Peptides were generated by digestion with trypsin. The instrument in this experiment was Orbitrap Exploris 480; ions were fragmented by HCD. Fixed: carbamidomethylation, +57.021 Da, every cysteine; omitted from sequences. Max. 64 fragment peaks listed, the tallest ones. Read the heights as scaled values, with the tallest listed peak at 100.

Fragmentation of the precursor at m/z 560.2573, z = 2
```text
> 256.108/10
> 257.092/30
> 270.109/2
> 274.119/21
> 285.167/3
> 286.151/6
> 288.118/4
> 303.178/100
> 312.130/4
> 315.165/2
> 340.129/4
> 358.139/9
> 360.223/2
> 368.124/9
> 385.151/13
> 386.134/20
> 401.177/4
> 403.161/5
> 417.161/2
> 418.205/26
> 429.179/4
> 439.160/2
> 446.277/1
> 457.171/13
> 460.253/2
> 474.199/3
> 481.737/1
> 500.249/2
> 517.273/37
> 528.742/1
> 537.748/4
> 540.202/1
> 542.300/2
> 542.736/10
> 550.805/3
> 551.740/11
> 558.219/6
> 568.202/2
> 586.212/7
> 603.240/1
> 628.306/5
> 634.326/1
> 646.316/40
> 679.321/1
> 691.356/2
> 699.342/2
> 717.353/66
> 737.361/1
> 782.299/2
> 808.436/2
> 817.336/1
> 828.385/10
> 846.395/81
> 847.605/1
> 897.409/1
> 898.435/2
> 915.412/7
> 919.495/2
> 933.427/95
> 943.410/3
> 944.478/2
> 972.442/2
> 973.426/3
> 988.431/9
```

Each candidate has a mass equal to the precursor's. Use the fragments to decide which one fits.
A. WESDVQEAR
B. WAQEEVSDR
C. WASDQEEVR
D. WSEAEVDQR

The answer is D, WSEAEVDQR. Matching the b and y ions to the spectrum gives 3 for A, 1 for B, 1 for C and 12 for D.

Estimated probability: 99%
Fragment ions: b(2)-H2O+ (256.108); internal SEA-H2O (270.109); b(2)+ (274.119); y(2)-H2O+ (285.167); y(2)-NH3+ (286.151); internal SEA (288.118); y(2)+ (303.178); b(3)-H2O+ (385.151); y(3)-NH3+ (401.177); b(3)+ (403.161); internal SEAE (417.161); y(3)+ (418.205); b(4)+ (474.199); y(4)-NH3+ (500.249); y(4)+ (517.273); prec-NH3++ (551.740); b(5)+ (603.240); y(5)-H2O+ (628.306); y(5)+ (646.316); y(6)-H2O+ (699.342); y(6)+ (717.353); b(7)+ (817.336); y(7)-H2O+ (828.385); y(7)+ (846.395); y(8)-H2O+ (915.412); y(8)+ (933.427)